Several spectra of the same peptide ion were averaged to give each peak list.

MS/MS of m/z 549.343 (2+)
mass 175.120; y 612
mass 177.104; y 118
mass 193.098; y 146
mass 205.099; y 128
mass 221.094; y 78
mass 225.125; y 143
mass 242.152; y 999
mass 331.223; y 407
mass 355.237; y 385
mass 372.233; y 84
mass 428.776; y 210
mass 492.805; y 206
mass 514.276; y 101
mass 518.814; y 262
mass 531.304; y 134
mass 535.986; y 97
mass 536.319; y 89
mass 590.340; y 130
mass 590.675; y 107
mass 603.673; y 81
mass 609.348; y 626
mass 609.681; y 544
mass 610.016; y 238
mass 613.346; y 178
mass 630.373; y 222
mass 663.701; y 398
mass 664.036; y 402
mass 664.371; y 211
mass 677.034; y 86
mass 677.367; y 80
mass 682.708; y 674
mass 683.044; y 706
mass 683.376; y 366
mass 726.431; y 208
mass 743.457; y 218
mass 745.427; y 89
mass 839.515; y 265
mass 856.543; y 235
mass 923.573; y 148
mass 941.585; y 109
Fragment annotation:
mz,ion
175.120,y1 +R
331.223,y2 +R
531.304,y4 +AE
630.373,y5 +V
743.457,y6 +I
372.233,y6++
856.543,y7 +I
428.776,y7++
492.805,y8++ +Q
242.152,b2 +LQ
355.237,b3 +I
923.573,b8
514.276,y4-NH3
613.346,y5-NH3
726.431,y6-NH3
839.515,y7-NH3
225.125,b2-NH3
Match: LQIIVAERR
Reliability: 99%
PTMs: none | Molecular formula: C48H88N16O13 | Calculated mass: 1096.6717 Da

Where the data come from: The sample is from Escherichia coli. Frag. method: HCD.